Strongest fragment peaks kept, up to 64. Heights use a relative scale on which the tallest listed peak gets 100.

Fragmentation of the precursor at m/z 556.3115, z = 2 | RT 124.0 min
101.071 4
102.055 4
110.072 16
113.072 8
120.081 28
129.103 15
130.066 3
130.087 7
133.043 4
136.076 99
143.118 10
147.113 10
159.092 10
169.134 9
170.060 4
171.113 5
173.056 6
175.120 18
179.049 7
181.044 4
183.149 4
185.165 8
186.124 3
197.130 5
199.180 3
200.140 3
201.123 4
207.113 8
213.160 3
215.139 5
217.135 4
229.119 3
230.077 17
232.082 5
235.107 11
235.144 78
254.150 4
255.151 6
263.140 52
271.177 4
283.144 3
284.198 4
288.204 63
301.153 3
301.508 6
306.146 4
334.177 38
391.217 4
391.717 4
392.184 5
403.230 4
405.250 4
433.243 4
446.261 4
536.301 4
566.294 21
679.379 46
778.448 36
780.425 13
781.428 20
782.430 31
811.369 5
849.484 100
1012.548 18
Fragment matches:
m/z 175.120: y1 +R
m/z 288.204: y2 +L
m/z 403.230: y3 +D
m/z 566.294: y4 +Y
m/z 679.379: y5 +I
m/z 778.448: y6 +V
m/z 849.484: y7 +A
m/z 1012.548: y8 +Y
m/z 263.140: b2 +VY
m/z 334.177: b3 +A
m/z 433.243: b4 +V
m/z 271.177: y2-NH3
m/z 235.144: a2
m/z 405.250: a4
m/z 143.118: int(AV-CO)
m/z 171.113: int(AV)
m/z 185.165: int(VI-CO)
m/z 201.123: int(DL-CO)
m/z 207.113: int(YA-CO)
m/z 213.160: int(VI)
m/z 229.119: int(DL)
m/z 235.107: int(YA)
m/z 284.198: int(AVI)
m/z 392.184: int(IYD)
m/z 136.076: imm. Y
Shortlist:
  VYAVIYDLR | 99%
PTMs: none
Formula: C53H82N12O14
Error: +1.0 ppm
Explained intensity: 68%
Backbone bonds with an ion: 8 of 8
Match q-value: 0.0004
Protein match: E3 ubiquitin-protein ligase (UBR1, A0A8V0ZM17)
Organism: Gallus gallus
Measured neutral mass: 1110.608 Da
Residues whose order the peaks leave open: none

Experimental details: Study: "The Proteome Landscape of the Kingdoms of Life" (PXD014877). Sample details: organism: Gallus gallus; fraction: high-pH fraction 7. Digest: trypsin. For these measurements the instrument was Q Exactive and fragmentation was done by HCD.